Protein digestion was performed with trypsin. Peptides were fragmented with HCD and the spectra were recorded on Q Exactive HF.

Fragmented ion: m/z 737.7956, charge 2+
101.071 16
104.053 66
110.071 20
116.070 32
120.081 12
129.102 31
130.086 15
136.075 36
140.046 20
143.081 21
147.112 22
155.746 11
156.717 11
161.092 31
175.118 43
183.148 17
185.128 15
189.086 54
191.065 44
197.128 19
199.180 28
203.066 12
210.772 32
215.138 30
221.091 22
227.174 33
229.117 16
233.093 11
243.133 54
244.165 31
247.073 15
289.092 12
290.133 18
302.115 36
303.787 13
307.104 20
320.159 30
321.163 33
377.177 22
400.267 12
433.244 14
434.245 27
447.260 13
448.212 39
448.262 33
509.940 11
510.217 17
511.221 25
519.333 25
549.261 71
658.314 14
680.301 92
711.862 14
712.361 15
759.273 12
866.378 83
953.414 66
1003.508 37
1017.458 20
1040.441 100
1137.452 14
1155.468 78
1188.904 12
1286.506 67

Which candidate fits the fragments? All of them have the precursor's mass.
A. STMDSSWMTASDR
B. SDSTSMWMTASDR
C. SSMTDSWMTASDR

Answer A: STMDSSWMTASDR. Matches (b and y ions) = 11 for A, 7 for B and 7 for C.

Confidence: almost certain
Peak identities: 175.118 [y1], 377.177 [y3], 448.212 [y4], 549.261 [y5], 680.301 [y6], 866.378 [y7], 953.414 [y8], 1040.441 [y9], 1155.468 [y10], 1286.506 [y11], 189.086 [b2], 1137.452 [y10-H2O], 302.115 [b3-H2O], 161.092 [a2], 203.066 [internal DS], 233.093 [internal TM], 247.073 [internal MD], 104.053 [imm. M]